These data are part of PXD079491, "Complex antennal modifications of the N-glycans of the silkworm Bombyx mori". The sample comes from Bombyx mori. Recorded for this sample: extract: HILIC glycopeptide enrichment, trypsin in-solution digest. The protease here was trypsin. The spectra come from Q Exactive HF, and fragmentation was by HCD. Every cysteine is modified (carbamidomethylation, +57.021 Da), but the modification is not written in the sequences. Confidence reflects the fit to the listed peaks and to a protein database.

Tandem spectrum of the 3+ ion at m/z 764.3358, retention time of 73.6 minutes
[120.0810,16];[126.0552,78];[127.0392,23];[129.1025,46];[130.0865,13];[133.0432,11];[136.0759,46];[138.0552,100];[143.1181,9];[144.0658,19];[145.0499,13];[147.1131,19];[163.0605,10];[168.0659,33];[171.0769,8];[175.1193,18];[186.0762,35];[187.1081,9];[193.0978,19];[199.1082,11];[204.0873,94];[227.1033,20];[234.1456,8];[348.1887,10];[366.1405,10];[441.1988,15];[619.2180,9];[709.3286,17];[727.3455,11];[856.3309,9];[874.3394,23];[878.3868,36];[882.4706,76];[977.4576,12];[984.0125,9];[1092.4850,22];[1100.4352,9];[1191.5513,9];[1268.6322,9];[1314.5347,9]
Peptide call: EGSTDEPSAPEVDVDSNDVNSK
Confidence: strong
Other contenders: none
Modified residues: none
Molecular formula: C91H143N25O44
Calculated monoisotopic mass: 2289.9721 Da
Precursor error: +5.9 ppm
Share of listed intensity explained: 28%
Peak identities:
147.1131: y1+
234.1456: y2+
348.1887: y3+
878.3868: y8+
977.4576: y9+
1092.4850: y10+
1191.5513: y11+
709.3286: y13++
619.2180: b6+
874.3394: b9+
1100.4352: b11+
1314.5347: b13+
129.1025: y1-H2O+
130.0865: y1-NH3+
856.3309: b9-H2O+
441.1988: int. PEVD